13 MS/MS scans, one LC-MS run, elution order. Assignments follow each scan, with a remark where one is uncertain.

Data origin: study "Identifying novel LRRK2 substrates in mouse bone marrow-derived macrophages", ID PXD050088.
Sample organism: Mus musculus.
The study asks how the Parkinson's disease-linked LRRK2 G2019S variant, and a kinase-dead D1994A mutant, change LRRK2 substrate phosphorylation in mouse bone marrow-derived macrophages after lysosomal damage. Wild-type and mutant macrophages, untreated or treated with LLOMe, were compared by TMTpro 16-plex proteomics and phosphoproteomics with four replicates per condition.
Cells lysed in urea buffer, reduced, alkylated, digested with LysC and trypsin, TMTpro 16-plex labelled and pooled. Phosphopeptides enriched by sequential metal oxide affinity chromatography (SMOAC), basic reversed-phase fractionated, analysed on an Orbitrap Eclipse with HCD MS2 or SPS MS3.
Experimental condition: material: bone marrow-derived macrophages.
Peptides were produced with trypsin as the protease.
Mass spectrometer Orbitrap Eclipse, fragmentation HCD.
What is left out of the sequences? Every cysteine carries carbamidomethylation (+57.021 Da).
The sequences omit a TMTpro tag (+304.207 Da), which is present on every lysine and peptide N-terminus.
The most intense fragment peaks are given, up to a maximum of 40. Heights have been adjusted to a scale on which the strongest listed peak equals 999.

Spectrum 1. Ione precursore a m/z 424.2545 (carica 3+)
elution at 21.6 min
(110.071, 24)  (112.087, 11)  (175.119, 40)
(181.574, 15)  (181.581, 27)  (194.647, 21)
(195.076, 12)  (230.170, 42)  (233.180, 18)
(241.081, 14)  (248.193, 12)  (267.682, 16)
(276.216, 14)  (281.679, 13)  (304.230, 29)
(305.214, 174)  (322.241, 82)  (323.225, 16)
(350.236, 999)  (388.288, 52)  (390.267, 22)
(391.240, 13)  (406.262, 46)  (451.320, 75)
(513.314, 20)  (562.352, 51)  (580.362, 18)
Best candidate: no confident match

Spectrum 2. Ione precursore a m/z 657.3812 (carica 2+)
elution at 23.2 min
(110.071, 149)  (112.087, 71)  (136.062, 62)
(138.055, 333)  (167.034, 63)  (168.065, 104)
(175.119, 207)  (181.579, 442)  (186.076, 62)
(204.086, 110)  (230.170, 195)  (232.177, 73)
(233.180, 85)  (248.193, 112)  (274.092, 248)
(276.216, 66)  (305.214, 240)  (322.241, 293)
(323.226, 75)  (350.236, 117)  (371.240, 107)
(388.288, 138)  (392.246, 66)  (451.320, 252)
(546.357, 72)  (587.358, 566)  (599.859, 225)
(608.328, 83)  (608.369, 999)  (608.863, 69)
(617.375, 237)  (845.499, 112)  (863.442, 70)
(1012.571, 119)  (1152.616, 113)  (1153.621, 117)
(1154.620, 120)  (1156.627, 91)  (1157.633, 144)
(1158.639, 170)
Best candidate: unidentified

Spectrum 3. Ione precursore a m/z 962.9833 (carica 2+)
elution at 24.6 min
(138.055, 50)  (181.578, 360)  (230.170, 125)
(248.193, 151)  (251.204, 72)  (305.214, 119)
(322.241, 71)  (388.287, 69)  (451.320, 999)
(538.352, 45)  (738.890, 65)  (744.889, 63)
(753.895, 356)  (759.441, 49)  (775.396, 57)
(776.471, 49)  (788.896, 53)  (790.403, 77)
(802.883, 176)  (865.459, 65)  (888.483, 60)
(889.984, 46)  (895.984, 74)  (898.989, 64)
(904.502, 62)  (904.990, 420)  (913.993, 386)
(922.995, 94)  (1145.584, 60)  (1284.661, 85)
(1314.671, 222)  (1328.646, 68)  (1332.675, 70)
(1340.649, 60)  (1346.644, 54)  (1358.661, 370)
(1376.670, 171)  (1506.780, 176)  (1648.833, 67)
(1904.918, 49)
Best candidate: none found

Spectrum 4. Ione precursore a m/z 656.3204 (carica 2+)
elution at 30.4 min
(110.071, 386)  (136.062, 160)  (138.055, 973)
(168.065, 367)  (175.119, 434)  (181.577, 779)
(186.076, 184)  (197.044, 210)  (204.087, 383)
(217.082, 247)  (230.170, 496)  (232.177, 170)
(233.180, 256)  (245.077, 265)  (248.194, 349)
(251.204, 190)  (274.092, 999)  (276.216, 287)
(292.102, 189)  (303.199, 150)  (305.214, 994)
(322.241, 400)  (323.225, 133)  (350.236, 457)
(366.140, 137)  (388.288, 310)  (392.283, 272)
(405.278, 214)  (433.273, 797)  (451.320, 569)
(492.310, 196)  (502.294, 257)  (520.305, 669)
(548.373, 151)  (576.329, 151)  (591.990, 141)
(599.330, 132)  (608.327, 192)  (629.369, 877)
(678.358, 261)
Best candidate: GASAGT[Phospho]GPGPR (very low); else GAS[Phospho]AGTGPGPR (very low)
The site of the modification is ambiguous.
Identified fragments (best match): 175.12 is y1 | 305.21 is intact tag | 405.28 is a2 | 433.27 is b2 | 492.31 is a3 | 502.29 is b3-H2O | 520.31 is b3

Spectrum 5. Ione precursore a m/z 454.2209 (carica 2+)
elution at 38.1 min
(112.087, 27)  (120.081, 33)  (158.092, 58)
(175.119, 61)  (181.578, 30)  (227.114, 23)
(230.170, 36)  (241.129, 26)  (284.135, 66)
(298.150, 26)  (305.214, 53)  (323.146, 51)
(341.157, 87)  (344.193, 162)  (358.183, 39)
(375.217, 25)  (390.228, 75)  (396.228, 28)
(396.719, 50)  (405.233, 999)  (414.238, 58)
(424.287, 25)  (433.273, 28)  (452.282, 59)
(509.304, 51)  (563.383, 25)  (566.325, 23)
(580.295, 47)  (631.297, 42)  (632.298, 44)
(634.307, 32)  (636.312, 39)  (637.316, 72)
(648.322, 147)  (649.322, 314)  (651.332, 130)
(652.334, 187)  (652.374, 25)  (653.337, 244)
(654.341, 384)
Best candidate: none found

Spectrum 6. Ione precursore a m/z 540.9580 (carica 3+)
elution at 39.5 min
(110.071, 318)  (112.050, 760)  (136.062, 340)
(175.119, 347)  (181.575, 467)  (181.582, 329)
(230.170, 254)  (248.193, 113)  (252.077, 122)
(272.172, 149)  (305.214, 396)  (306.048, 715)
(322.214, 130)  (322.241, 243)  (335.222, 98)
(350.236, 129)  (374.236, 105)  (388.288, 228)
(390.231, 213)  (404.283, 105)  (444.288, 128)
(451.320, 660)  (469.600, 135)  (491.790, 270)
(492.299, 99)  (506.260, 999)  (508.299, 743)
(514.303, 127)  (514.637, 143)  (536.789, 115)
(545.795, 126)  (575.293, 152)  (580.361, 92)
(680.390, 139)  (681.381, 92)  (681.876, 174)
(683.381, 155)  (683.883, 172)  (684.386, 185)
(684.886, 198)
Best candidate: no reliable match

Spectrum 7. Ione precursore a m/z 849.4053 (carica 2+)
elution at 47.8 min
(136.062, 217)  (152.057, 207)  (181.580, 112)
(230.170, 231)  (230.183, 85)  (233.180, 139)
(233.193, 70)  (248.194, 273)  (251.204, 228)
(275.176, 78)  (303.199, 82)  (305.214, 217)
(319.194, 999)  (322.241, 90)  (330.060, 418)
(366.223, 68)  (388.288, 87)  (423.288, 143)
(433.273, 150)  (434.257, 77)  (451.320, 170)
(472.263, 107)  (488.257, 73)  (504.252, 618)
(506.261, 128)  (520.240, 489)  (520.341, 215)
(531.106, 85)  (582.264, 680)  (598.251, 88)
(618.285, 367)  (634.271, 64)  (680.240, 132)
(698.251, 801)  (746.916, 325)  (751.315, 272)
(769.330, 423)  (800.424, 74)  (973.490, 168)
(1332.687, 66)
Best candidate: no confident match

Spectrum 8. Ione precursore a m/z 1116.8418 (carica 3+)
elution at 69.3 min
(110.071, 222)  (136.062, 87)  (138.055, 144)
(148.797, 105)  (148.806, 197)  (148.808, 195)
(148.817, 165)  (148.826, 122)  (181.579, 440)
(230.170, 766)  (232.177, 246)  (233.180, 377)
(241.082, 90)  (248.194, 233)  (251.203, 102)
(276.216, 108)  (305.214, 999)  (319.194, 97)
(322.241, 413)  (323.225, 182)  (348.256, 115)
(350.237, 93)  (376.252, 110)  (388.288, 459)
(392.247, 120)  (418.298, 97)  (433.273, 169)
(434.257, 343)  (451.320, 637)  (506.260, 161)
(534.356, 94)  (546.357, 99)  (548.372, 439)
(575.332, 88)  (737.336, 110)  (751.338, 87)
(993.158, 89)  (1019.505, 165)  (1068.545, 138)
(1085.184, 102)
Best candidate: no confident match

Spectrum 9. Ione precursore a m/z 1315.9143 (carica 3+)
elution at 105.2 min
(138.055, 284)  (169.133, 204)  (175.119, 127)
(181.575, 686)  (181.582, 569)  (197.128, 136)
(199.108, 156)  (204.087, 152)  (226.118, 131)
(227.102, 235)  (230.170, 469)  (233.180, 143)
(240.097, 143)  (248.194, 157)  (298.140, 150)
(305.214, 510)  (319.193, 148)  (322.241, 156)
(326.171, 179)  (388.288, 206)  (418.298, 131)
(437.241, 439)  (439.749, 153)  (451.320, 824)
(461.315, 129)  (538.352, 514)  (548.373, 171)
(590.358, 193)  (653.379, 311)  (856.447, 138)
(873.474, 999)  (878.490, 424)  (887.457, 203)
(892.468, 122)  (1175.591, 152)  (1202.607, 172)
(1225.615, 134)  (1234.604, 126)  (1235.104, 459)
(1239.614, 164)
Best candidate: no reliable match

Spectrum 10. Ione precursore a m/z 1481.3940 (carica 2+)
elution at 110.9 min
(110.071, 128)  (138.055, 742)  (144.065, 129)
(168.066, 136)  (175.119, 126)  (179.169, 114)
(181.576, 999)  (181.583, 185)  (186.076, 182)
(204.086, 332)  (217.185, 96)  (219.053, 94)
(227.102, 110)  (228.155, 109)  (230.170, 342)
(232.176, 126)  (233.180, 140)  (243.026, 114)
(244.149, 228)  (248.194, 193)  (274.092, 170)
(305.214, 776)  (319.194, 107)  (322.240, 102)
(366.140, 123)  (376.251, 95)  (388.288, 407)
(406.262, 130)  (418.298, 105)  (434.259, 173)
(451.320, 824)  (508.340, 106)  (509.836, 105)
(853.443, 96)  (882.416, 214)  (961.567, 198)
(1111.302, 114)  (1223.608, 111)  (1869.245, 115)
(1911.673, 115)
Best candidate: no peptide assigned

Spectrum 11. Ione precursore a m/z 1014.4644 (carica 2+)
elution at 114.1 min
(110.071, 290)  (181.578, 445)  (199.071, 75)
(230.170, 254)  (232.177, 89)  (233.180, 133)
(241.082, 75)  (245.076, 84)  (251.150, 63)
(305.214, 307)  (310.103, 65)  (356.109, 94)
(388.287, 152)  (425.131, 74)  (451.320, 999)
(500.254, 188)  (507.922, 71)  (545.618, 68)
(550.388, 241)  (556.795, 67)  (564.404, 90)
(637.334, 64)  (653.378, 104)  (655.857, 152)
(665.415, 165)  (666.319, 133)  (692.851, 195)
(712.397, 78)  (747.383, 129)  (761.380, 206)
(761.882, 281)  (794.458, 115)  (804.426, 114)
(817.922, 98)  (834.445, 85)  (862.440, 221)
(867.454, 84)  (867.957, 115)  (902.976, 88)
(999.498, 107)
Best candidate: not identified

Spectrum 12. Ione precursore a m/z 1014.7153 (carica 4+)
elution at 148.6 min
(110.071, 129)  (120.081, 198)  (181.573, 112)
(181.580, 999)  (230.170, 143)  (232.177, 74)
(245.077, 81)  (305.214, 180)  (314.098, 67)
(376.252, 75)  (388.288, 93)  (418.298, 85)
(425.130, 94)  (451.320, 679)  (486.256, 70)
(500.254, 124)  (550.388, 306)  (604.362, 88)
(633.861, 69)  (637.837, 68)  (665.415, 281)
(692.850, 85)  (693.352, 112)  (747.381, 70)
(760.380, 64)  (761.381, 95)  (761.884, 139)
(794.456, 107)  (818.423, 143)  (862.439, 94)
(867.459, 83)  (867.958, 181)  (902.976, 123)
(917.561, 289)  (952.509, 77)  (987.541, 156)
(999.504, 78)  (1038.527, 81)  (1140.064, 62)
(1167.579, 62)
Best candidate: unidentified

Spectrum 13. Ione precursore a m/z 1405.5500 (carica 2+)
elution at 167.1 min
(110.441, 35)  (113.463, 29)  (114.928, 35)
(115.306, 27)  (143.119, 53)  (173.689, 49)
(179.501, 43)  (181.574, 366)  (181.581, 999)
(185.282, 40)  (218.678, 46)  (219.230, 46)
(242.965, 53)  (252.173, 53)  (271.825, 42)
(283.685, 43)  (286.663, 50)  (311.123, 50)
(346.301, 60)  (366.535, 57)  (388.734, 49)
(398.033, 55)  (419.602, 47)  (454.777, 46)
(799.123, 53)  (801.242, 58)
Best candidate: unassigned